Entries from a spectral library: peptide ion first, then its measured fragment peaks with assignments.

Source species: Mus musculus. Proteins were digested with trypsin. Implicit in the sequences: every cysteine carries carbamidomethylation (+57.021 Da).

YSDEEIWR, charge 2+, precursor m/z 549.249
(110.071, 97), (120.081, 119), (129.102, 621), (136.076, 999) (immonium Y)
(143.081, 107), (143.118, 66), (157.133, 365), (175.119, 320) (y1)
(178.086, 68), (183.149, 65), (185.128, 256), (191.085, 109)
(213.087, 76), (223.107, 155) (a2), (249.160, 96), (251.102, 69) (b2)
(272.160, 106), (338.182, 618), (361.198, 83) (y2), (428.252, 75)
(453.208, 65), (474.281, 71) (y3), (566.294, 120), (585.815, 164)
(603.324, 113) (y4), (645.356, 71), (658.362, 99), (667.344, 63)
(677.328, 66), (694.353, 236), (732.367, 115) (y5), (758.431, 71)
(825.388, 110), (847.395, 261) (y6), (855.495, 253), (912.424, 441)
(934.424, 276) (y7), (983.459, 191), (1081.610, 77), (1082.617, 128)
Chance of being right: 0.99

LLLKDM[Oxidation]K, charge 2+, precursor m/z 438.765
(102.055, 110), (110.072, 531), (120.081, 121), (129.102, 951) (y1-H2O)
(130.086, 303) (y1-NH3), (133.043, 154), (136.076, 506), (143.118, 181)
(147.113, 360) (y1), (157.134, 154), (158.092, 128), (173.128, 179)
(175.119, 872), (199.180, 999) (a2), (201.123, 115), (227.175, 386) (b2)
(230.150, 175) (y2-CH4SO), (277.656, 115), (288.202, 131), (294.148, 410) (y2)
(335.148, 314), (382.224, 174) (y6^2), (395.203, 138), (406.764, 109) (p-CH4SO^2)
(409.173, 170) (y3), (417.246, 114), (471.741, 107), (507.197, 106)
(527.296, 193), (537.270, 271) (y4), (554.304, 142), (564.772, 116)
(578.231, 188), (583.384, 156) (b5), (586.358, 413) (y5-CH4SO), (600.300, 176)
(646.290, 126), (650.355, 599) (y5), (699.443, 149) (y6-CH4SO), (763.444, 165) (y6)
Chance of being right: 0.99

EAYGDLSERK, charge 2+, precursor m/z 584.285
(102.055, 98) (a1), (110.072, 194), (119.082, 84), (120.081, 99)
(129.066, 104), (129.102, 559) (y1-H2O), (130.086, 94) (y1-NH3), (136.076, 999) (immonium Y)
(147.113, 154) (y1), (155.081, 129), (173.092, 245) (a2), (175.119, 249)
(183.076, 103) (b2-H2O), (197.128, 210), (201.087, 202) (b2), (303.214, 84) (y2)
(336.119, 180) (internal YGD), (338.181, 228), (402.713, 118) (y7^2), (484.246, 336) (y8^2)
(504.274, 83), (519.288, 250) (y4), (519.766, 81) (y9^2), (520.276, 85)
(524.247, 324), (552.278, 86), (566.273, 108), (575.282, 343) (p-H2O^2)
(592.273, 84), (612.283, 104), (632.375, 257) (y5), (653.287, 287)
(730.827, 117), (747.401, 168) (y6), (780.359, 120), (804.418, 558) (y7)
(816.354, 291), (906.442, 179), (944.437, 151), (967.480, 320) (y8)
Chance of being right: 0.99